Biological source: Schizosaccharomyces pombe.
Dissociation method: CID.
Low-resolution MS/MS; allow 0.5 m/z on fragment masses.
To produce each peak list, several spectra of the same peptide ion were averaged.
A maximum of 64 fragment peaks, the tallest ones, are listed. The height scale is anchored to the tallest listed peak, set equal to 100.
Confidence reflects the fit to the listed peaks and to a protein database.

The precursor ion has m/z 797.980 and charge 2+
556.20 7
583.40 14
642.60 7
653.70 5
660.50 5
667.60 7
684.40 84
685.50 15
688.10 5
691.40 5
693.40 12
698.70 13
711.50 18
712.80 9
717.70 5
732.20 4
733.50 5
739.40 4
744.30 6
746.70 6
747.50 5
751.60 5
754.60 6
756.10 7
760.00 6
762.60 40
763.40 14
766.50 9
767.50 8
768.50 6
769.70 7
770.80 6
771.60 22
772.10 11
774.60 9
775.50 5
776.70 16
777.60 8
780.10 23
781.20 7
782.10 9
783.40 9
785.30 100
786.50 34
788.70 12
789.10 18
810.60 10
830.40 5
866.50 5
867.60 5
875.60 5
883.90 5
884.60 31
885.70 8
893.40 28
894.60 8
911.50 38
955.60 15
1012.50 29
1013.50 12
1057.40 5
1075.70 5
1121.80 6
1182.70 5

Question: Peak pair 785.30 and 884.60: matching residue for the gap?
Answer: The spacing of 99.30 matches valine (V), whose residue mass is 99.07.

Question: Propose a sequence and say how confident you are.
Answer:
1. VVITGLGAVTPLGNGVK (confident)

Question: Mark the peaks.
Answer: y7 = 684.40, y8 = 785.30, y9 = 884.60, y10 = 955.60, y11 = 1012.50, y13 = 1182.70, b6 = 583.40, b8 = 711.50, b9 = 810.60, b10 = 911.50, b12 = 1121.80, y9-H2O = 866.50, b8-H2O = 693.40, prec-H2O^2+ = 789.10, y7 iso1 = 685.50, y9 iso1 = 885.70, y11 iso1 = 1013.50

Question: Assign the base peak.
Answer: Identity of m/z 785.30: y8 - the last 8 residues (TPLGNGVK), charge 1+.

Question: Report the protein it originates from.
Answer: Putative 3-oxoacyl-[acyl-carrier-protein] synthase, mitochondrial (SPBC887.13c, O94297), residues 4 to 20.

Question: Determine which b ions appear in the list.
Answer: b6, b8, b9, b10 and b12.

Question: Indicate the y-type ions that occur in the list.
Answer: y7, y8, y9, y10, y11 and y13.